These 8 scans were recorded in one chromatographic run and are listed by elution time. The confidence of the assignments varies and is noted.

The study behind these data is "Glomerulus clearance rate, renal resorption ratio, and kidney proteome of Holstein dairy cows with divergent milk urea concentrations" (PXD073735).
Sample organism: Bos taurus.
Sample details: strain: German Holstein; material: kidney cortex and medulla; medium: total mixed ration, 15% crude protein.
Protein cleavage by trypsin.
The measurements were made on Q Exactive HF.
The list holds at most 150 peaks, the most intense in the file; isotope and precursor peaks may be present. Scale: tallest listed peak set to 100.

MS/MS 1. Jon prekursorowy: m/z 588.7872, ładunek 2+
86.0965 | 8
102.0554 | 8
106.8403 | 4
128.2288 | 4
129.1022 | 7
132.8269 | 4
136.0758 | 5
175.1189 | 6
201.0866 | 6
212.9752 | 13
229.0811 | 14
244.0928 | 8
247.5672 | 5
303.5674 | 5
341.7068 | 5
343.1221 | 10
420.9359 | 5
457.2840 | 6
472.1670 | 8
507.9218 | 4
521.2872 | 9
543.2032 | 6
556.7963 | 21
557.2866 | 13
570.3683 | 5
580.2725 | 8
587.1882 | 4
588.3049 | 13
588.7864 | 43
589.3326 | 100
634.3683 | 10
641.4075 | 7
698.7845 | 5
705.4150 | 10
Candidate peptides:
1. (fo)-AENEALAM(ox)RK, 90%
Error: -0.5 ppm
Residues the ladder does not order: A1-E2, A7-K10
What each peak is: imm(L/I) at 86.0965 | imm(E) at 102.0554 | y1-H2O at 129.1022 | a2 at 201.0866 | b2 at 229.0811 | b3 at 343.1221 | y4-CH4SO at 457.2840 | b4 at 472.1670 | y4 at 521.2872 | b5 at 543.2032 | y5-CH4SO at 570.3683 | p-NH3 2+ at 580.2725 | p 2+ at 588.7864 | y5 at 634.3683 | y6-CH4SO at 641.4075

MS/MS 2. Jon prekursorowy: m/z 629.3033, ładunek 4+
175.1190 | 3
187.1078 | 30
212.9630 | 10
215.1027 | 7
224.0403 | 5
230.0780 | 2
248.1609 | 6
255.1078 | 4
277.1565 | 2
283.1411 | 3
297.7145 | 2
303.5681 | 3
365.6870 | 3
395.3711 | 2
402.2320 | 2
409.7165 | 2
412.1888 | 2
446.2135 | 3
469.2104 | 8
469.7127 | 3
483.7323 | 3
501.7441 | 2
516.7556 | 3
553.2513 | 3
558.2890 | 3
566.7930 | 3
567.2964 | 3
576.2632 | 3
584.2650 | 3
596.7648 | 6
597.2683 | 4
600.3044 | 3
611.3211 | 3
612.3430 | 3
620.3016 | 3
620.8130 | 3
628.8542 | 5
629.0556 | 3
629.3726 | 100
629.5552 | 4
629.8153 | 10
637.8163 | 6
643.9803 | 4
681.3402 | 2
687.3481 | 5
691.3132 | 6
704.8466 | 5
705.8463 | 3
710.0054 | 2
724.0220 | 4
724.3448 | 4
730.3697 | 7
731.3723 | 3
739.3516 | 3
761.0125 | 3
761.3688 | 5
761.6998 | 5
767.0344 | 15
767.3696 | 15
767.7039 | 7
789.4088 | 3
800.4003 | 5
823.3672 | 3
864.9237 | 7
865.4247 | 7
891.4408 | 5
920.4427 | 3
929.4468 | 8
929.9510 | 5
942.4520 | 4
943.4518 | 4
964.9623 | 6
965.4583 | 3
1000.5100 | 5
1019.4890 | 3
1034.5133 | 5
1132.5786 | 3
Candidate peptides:
1. DVEEGRHNPAFELQEQKEETK at M+1, 90%
Residues the ladder does not order: D1-V2, E4-H7, P9-A10, F11-E12, E15-E19, T20-K21
What each peak is: a2 at 187.1078 | b2 at 215.1027 | y2 at 248.1609 | NPA internal at 283.1411 | b7 2+ at 412.1888 | b8 2+ at 469.2104 | b8 2+ iso1 at 469.7127 | y8-NH3 2+ at 501.7441 | b10 2+ at 553.2513 | y9-NH3 2+ at 558.2890 | y9 2+ at 566.7930 | y9 2+ iso1 at 567.2964 | p 4+ at 629.0556 | b12 2+ at 691.3132 | y11 2+ at 704.8466 | y18 3+ at 724.0220 | b13-NH3 2+ at 739.3516 | y19 3+ at 767.0344 | y19 3+ iso1 at 767.3696 | y19 3+ iso2 at 767.7039 | b7 at 823.3672 | y7 at 891.4408 | y8 at 1019.4890 | y9 at 1132.5786

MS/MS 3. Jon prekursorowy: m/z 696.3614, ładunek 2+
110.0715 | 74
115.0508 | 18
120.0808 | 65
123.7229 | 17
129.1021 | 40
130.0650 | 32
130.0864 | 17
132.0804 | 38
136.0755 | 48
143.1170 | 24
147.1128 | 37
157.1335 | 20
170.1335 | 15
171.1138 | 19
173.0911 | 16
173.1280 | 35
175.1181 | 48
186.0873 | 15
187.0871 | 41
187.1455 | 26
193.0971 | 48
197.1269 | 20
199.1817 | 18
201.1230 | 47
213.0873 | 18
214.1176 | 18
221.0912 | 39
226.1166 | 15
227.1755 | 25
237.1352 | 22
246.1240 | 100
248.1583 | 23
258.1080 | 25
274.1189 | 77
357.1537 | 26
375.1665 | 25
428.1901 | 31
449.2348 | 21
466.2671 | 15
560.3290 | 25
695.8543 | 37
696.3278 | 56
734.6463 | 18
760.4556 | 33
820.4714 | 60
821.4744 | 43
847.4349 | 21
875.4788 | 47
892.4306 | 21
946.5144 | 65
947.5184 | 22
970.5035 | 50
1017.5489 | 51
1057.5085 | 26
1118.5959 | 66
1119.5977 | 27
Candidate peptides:
1. SWTAADTAVQITK, 80%
2. SWTAADTVAQITK, 10%
Different peptides fit this precursor.
What each peak is for the leading candidate: y1-H2O at 129.1021 | y1-NH3 at 130.0864 | y1 at 147.1128 | a2 at 246.1240 | y2 at 248.1583 | AAD internal at 258.1080 | b2 at 274.1189 | b3-H2O at 357.1537 | b3 at 375.1665 | b4-H2O at 428.1901 | y7 at 760.4556 | y8 at 875.4788 | y9 at 946.5144 | y9 iso1 at 947.5184 | y10 at 1017.5489 | y11 at 1118.5959 | y11 iso1 at 1119.5977

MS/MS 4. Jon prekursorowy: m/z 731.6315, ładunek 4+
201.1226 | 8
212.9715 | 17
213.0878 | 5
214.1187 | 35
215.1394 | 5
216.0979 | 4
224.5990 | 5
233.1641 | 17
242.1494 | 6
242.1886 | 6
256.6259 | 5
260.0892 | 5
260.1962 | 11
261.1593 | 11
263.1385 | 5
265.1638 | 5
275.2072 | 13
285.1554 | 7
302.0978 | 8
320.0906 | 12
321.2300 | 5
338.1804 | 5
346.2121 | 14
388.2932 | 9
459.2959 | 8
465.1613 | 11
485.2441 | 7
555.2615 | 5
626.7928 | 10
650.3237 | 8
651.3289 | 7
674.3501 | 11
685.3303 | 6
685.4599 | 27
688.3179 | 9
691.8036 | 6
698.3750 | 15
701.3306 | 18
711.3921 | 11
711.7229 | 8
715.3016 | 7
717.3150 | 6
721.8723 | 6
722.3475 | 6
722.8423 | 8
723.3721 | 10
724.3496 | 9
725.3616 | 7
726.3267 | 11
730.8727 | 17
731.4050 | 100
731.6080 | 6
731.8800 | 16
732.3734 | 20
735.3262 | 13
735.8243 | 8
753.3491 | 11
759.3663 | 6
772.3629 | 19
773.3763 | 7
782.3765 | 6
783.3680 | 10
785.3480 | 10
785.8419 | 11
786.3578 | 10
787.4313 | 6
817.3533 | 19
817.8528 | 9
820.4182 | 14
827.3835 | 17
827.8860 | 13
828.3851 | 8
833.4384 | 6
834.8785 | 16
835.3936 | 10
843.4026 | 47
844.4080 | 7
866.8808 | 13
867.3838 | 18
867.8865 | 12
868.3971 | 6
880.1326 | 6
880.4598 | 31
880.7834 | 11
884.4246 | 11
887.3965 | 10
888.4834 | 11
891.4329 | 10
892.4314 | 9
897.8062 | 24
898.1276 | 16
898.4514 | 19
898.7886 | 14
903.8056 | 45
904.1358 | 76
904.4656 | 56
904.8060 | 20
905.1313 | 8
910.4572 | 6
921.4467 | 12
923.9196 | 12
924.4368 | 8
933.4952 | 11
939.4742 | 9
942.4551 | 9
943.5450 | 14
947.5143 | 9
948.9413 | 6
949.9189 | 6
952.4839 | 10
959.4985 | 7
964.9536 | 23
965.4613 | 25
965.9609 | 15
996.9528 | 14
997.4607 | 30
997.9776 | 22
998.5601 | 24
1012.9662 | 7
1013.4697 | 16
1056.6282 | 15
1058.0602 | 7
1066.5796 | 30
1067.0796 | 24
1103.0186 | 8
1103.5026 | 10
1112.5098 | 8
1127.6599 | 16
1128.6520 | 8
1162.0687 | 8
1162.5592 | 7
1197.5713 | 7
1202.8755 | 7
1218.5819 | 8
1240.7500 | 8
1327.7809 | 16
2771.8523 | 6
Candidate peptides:
1. NVADDYIHTAAC(pam)LHSLALEEPTVIKK at M+1, 99%
Residues the ladder does not order: N1-V2, D4-I7, H8-H14, P21-T22
What each peak is: b2 at 214.1187 | y2 at 275.2072 | b3 at 285.1554 | ADD internal at 302.0978 | LHS internal at 338.1804 | y3 at 388.2932 | ADDY internal at 465.1613 | y6 at 685.4599 | y19 3+ at 711.3921 | y19 3+ iso1 at 711.7229 | y24 3+ at 903.8056 | y24 3+ iso1 at 904.1358 | y24 3+ iso2 at 904.4656 | y24 3+ iso3 at 904.8060 | y8 at 943.5450 | y9 at 1056.6282 | y19-NH3 2+ at 1058.0602 | y19 2+ at 1066.5796 | y19 2+ iso1 at 1067.0796 | y10 at 1127.6599 | b22 2+ at 1218.5819 | y11 at 1240.7500 | y12 at 1327.7809

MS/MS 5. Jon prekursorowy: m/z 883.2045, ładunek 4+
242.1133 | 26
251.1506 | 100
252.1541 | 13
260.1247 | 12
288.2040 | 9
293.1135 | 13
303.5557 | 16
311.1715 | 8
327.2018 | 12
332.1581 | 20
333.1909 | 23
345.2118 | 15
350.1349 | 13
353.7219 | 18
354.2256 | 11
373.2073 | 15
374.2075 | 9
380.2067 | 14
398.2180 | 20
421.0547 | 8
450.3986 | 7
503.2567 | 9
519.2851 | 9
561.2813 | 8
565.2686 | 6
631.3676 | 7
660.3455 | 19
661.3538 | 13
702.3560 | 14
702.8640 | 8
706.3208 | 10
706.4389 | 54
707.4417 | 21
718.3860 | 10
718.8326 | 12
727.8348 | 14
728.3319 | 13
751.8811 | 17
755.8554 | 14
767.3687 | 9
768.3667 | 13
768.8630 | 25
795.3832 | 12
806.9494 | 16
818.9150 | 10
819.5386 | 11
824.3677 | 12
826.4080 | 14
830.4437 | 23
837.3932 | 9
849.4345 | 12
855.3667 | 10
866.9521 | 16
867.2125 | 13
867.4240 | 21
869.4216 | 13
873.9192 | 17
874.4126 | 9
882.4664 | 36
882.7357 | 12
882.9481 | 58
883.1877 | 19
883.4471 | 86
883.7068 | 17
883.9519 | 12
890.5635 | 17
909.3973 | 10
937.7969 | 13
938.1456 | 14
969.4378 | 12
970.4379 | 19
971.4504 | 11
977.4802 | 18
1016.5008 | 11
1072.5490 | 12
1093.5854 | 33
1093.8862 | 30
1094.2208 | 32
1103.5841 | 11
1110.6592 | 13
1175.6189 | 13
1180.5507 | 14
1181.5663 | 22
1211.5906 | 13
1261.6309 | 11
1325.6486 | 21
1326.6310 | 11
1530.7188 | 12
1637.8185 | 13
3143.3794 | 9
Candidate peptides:
1. HLFTGPILSGHQDVFNKPTLNSFM(ox)GLGQAAWK at M+2, 80%
What each peak is: b2 at 251.1506 | b2 iso1 at 252.1541 | KPT internal at 327.2018 | y2 at 333.1909 | b3-H2O at 380.2067 | b3 at 398.2180 | y6 at 660.3455 | y6 iso1 at 661.3538 | b13 2+ at 702.3560 | b13 2+ iso1 at 702.8640 | b14 2+ at 751.8811 | y15 2+ at 818.9150 | y8 at 830.4437 | b16-NH3 2+ at 873.9192 | y9 at 977.4802 | b20-NH3 2+ at 1093.5854 | y11 at 1211.5906 | y12-CH4SO at 1261.6309 | y12 at 1325.6486

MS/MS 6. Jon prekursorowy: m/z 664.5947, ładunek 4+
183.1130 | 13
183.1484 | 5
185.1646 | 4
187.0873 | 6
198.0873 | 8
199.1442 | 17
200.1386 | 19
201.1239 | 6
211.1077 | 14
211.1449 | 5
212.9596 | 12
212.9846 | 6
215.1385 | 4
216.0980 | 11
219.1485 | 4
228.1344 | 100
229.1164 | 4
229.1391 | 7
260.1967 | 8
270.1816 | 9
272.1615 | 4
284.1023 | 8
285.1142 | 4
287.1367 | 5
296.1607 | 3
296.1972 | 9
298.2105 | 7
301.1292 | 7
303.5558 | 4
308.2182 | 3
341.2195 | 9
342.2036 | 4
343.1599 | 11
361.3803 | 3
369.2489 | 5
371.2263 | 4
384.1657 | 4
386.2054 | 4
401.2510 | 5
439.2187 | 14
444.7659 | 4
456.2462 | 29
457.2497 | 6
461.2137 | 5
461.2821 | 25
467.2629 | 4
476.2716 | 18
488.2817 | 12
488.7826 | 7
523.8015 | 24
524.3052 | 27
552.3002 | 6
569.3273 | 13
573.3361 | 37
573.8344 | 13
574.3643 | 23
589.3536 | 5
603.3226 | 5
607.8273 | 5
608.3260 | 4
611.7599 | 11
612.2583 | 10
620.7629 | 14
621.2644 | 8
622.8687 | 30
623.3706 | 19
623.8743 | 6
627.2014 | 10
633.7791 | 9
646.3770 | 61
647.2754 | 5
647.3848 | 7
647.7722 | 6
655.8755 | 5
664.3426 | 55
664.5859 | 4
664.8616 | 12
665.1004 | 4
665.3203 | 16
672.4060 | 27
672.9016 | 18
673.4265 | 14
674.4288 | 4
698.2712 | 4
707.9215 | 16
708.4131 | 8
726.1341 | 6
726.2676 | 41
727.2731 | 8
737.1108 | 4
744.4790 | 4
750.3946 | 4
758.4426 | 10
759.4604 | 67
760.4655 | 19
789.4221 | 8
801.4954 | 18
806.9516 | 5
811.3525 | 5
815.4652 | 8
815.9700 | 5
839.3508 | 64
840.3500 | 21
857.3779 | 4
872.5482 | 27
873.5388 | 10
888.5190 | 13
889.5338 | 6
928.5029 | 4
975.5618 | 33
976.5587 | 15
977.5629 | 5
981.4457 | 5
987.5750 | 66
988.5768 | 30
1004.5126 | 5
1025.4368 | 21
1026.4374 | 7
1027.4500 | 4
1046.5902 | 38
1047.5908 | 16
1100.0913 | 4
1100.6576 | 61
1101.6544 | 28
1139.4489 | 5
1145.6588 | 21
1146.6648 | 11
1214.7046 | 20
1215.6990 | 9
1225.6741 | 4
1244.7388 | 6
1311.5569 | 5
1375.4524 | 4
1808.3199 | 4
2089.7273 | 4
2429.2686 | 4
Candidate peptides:
1. DSDHGDVLWNTAVVVASSGAVLGKTR at M+1, 99%
Residues the ladder does not order: D1-D6, G23-R26
What each peak is: SGA-H2O internal at 198.0873 | SGA internal at 216.0980 | GAV internal at 228.1344 | GAV internal iso1 at 229.1391 | AVV internal at 270.1816 | TAV internal at 272.1615 | NTA internal at 287.1367 | VVV internal at 298.2105 | GAVL internal at 341.2195 | AVVV internal at 369.2489 | TAVV internal at 371.2263 | NTAV internal at 386.2054 | y8 2+ at 401.2510 | y9 2+ at 444.7659 | y4 at 461.2821 | y10 2+ at 488.2817 | y10 2+ iso1 at 488.7826 | y11 2+ at 523.8015 | y11 2+ iso1 at 524.3052 | y12 2+ at 573.3361 | y12 2+ iso1 at 573.8344 | y5 at 574.3643 | b11-H2O 2+ at 611.7599 | b11-H2O 2+ iso1 at 612.2583 | b11 2+ at 620.7629 | b11 2+ iso1 at 621.2644 | y13 2+ at 622.8687 | y13 2+ iso1 at 623.3706 | y13 2+ iso2 at 623.8743 | b6 at 627.2014 | b12-H2O 2+ at 647.2754 | b12-NH3 2+ at 647.7722 | p 4+ at 664.3426 | y14 2+ at 672.4060 | y14 2+ iso1 at 672.9016 | y6 at 673.4265 | y6 iso1 at 674.4288 | a7 at 698.2712 | y15 2+ at 707.9215 | b7 at 726.2676 | b7 iso1 at 727.2731 | y7 at 744.4790 | y16 2+ at 758.4426 | y8 at 801.4954 | y17-NH3 2+ at 806.9516 | a8 at 811.3525 | y17 2+ at 815.4652 | y17 2+ iso1 at 815.9700 | b8 at 839.3508 | b8 iso1 at 840.3500 | y9 at 888.5190 | y10 at 975.5618 | y10 iso1 at 976.5587 | y10 iso2 at 977.5629 | b9 at 1025.4368 | b9 iso1 at 1026.4374 | b9 iso2 at 1027.4500 | y11 at 1046.5902 | y11 iso1 at 1047.5908 | y12 at 1145.6588 | y12 iso1 at 1146.6648 | y13 at 1244.7388 | b12 at 1311.5569

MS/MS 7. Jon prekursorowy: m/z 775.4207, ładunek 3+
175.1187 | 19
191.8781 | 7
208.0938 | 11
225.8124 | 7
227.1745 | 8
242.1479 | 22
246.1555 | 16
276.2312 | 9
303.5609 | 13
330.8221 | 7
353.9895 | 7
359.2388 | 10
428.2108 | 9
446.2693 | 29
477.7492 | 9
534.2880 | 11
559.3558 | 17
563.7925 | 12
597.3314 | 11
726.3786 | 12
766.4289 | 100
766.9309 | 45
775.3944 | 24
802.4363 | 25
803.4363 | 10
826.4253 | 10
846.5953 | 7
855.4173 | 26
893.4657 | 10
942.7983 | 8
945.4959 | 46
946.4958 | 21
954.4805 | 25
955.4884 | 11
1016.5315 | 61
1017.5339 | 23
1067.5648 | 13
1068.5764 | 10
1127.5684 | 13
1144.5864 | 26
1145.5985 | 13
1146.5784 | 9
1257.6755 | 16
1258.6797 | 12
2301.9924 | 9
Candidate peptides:
1. LQGGQIEEVILQAE(me)NELSLAR, 90%
Error: +0.8 ppm
Residues the ladder does not order: L1-Q2, G3-I6, N15-E16
What each peak is: y1 at 175.1187 | IL internal at 227.1745 | b2 at 242.1479 | y2 at 246.1555 | y3 at 359.2388 | GQIE internal at 428.2108 | y4 at 446.2693 | y5 at 559.3558 | y10-H2O 2+ at 563.7925 | b6 at 597.3314 | b7 at 726.3786 | y7 at 802.4363 | y7 iso1 at 803.4363 | b8 at 855.4173 | y8 at 945.4959 | y8 iso1 at 946.4958 | b9 at 954.4805 | b9 iso1 at 955.4884 | y9 at 1016.5315 | y9 iso1 at 1017.5339 | b10 at 1067.5648 | b10 iso1 at 1068.5764 | y10-NH3 at 1127.5684 | y10 at 1144.5864 | y10 iso1 at 1145.5985 | y11 at 1257.6755 | y11 iso1 at 1258.6797

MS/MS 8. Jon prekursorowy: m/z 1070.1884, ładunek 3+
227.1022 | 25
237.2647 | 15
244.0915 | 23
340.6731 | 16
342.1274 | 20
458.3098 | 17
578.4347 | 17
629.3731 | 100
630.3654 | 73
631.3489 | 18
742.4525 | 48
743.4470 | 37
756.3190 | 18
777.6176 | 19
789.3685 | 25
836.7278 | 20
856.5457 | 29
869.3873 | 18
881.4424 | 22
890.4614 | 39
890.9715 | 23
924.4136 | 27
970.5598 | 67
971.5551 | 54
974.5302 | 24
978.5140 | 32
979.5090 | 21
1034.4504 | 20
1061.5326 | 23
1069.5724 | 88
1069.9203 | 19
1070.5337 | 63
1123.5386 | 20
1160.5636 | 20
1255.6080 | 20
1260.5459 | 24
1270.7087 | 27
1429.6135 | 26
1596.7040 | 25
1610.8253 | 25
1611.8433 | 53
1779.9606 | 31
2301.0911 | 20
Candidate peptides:
1. EFLAAM(ox)EPEPEPAPAPDEWLDILGN(deam)GLLR at M+1, 50%
2. EFLAAM(ox)EPEPEPAPAPDEWLDILGNGLLR at M+2, 40%
Either deamidation, or the instrument picked a heavier isotope.
What each peak is for the leading candidate: PDE internal at 342.1274 | y4 at 458.3098 | y6 at 630.3654 | PDEWLD internal at 756.3190 | y16 2+ at 890.4614 | y18 2+ at 974.5302 | b9 at 1034.4504 | b11 at 1260.5459 | y11 at 1270.7087 | b15 at 1596.7040 | y14 at 1611.8433 | y16 at 1779.9606